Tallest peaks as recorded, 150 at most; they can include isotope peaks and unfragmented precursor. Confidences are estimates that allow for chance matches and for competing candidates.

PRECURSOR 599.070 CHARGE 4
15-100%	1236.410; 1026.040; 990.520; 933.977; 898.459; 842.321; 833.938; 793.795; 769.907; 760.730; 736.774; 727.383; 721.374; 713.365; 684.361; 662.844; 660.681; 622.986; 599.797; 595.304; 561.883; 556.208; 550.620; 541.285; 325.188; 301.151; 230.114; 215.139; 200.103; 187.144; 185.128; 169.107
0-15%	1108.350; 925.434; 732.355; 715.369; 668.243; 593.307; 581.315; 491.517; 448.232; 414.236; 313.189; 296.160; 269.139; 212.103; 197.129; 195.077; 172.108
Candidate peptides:
1. LTQALAEQLTKPARFEYSNGR, probability 0.99
Mods: none
Calculated mass: 2392.2499 Da
Precursor neutral mass: 2392.251 Da
Interpreted peaks: 721.374: b19³⁺ | 713.365: y12²⁺ | 933.977: y16²⁺ | 684.361: y18³⁺ | 622.986: y16³⁺ | 898.459: y15²⁺ | 187.144: a2 | 769.907: y13²⁺ | 660.681: y17³⁺ | 833.938: y14²⁺ | 990.520: y17²⁺ | 1026.040: y18²⁺ | 215.139: b2 | 662.844: y11²⁺ | 230.114: int. TQ | 760.730: y20³⁺ | 185.128: int. AL | 325.188: b3-H2O | 200.103: int. QA | 301.151: int. TQA | 212.103: int. TQ-H2O | 197.129: b2-H2O | 313.189: int. QAL | 414.236: b4 | 172.108: int. QA-CO

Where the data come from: Biological source: Xenopus laevis. Protease: trypsin. Acquisition was done on Q Exactive.